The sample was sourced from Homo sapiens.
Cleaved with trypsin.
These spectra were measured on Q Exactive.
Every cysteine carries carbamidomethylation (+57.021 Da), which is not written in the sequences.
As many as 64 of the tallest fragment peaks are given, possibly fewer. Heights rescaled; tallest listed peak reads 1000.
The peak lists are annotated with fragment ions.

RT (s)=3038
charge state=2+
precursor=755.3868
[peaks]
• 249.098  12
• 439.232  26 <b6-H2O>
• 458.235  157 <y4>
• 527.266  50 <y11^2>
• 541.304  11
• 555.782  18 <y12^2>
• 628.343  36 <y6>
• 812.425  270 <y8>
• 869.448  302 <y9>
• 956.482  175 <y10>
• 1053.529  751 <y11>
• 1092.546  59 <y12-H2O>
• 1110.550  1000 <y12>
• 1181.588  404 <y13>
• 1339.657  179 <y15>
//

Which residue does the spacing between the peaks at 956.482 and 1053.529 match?
The difference is 97.047, which corresponds to proline (P), residue mass 97.053.

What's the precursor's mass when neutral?
The neutral mass is 1508.759 Da, from (m/z − 1.00728) × 2.

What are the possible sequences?
AVGTAGPSGPSGLPGER
Estimated confidence: 99%
Also possible: n/a

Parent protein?
Collagen alpha-2(I) chain (COL1A2, P08123), residues 629 to 645.

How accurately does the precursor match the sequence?
Calculated m/z: 755.3864; error: +0.5 ppm.

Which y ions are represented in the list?
y4, y6, y8, y9, y10, y11, y12, y13 and y15.

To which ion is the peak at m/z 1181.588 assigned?
At m/z 1181.588: y13, corresponding to the last 13 residues (AGPSGPSGLPGER), charge 1+.